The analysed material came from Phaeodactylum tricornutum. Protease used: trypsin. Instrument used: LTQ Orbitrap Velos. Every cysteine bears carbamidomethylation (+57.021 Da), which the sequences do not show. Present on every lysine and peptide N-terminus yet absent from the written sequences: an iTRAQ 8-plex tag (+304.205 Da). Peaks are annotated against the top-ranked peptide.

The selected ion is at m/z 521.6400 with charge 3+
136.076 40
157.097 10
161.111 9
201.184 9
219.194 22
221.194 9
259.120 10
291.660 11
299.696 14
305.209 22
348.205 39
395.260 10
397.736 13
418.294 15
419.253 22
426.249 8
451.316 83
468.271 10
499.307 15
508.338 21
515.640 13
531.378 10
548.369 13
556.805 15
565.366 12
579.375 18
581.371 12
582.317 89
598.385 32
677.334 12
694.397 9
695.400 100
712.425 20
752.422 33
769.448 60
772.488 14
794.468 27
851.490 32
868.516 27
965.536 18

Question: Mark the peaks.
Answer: 451.316 y1, 598.385 y2, 299.696 y2 2+, 712.425 y3, 769.448 y4, 868.516 y5, 419.253 b1, 582.317 b2, 695.400 b3, 794.468 b4, 851.490 b5, 965.536 b6, 348.205 y3-NH3 2+, 752.422 y4-NH3, 426.249 y5-NH3 2+, 515.640 precursor-H2O 3+, 157.097 internal VG, 136.076 Imm-Y, 305.209 tag ion

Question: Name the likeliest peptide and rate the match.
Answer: NYLVGNFK
Est. probability: 0.99

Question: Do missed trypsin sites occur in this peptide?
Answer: The peptide contains none.